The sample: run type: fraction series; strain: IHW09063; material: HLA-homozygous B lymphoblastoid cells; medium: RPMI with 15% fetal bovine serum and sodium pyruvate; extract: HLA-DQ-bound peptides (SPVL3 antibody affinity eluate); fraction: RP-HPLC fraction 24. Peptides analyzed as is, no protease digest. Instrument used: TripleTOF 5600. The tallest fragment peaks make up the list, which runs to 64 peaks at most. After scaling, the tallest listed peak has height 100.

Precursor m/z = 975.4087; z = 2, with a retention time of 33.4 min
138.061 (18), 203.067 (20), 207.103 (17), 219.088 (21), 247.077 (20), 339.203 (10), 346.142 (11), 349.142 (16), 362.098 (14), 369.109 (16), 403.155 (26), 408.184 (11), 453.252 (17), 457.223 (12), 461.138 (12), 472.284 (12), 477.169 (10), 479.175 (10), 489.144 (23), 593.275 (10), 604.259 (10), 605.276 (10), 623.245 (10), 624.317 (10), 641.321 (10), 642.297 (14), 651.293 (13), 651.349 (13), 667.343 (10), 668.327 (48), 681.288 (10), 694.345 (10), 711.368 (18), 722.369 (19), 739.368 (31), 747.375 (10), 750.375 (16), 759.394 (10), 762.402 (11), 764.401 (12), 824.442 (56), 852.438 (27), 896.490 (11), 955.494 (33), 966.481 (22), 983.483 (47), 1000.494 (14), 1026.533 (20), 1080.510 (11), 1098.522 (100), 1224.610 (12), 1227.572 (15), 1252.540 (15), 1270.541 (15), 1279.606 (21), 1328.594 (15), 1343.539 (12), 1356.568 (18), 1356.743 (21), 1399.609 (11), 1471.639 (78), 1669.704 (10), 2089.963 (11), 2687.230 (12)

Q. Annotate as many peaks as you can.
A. {"y4": 479.175, "b3 +SNF": 349.142, "b5 +YR": 668.327, "b6 +A": 739.368, "b7 +L": 852.438, "b8 +M": 983.483, "b9 +D": 1098.522, "b10 +E": 1227.572, "b11 +E": 1356.568, "b12 +D": 1471.639, "b5-NH3": 651.293, "b8-NH3": 966.481, "b9-H2O": 1080.510, "b10-H2O²⁺": 605.276, "a6": 711.368, "a7": 824.442, "a8": 955.494, "a11": 1328.594, "int DEED": 489.144}

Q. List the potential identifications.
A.
1) SNFYRALMDEEDMDDV: secure

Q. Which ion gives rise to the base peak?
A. For m/z 1098.522, the assignment is b9: the first 9 residues (SNFYRALMD), charge 1+.

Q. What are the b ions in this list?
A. b3, b5, b6, b7, b8, b9, b10, b11 and b12.

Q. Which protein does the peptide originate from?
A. Epidermal growth factor receptor (EGFR, P00533), residues 995 to 1010.